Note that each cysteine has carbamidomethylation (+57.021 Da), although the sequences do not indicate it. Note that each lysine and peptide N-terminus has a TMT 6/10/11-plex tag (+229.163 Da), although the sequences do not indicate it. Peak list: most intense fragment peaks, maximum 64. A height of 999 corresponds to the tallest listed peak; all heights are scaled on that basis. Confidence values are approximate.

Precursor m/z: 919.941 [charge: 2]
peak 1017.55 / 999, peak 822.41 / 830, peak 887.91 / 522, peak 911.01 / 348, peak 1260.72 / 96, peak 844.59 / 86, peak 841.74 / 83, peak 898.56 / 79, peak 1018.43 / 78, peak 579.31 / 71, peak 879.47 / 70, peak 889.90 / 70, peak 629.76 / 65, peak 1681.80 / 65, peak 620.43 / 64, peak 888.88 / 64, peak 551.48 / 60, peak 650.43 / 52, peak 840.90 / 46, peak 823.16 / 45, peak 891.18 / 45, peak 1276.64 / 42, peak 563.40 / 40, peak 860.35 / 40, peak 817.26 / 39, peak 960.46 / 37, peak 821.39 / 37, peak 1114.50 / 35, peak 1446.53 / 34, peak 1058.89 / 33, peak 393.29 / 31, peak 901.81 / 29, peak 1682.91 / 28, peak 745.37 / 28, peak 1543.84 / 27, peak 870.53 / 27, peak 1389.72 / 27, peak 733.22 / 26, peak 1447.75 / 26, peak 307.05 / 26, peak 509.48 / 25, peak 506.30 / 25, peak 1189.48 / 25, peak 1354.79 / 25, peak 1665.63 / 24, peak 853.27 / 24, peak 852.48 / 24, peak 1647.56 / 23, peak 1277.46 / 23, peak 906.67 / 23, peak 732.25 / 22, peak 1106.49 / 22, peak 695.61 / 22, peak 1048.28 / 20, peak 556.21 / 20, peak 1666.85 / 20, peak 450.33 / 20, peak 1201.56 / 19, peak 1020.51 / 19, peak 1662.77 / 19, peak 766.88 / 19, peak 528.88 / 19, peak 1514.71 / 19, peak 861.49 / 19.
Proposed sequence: YGEAGDGPGWGGPHPR (99%)
Elemental formula: C79[13C]4H116N23[15N]O24 | Theoretical neutral mass: 1837.8699 Da | Intensity explained: 61% | Bonds covered: 9 of 15 | Species: Mus musculus | Measured neutral mass: 1837.867 Da
Fragment assignments: 1017.55 (y10), 822.41 (b6), 911.01 (precursor-18^2), 1260.72 (y13), 1018.43 (y10 13C), 579.31 (b3), 879.47 (b7), 620.43 (y6), 551.48 (a3), 650.43 (b4), 1276.64 (b11), 563.40 (y5), 960.46 (y9), 1114.50 (y11-18), 393.29 (b1), 1389.72 (y14), 509.48 (y10^2), 506.30 (y4), 1277.46 (b11 13C), 695.61 (y14^2), 450.33 (b2), 1201.56 (b10-18)

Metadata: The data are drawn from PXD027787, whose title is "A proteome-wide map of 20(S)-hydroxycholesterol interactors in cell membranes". The sample was sourced from Mus musculus. Sample conditions: strain: NIH3T3; material: cell lysate; extract: biotinylated 20(S)-hydroxycholesterol probe pulldown; method: TMT6plex labelling, real-time search. Peptides were produced with trypsin as the protease. Ion dissociation was performed by CID. Fragment m/z values are accurate only to about 0.5.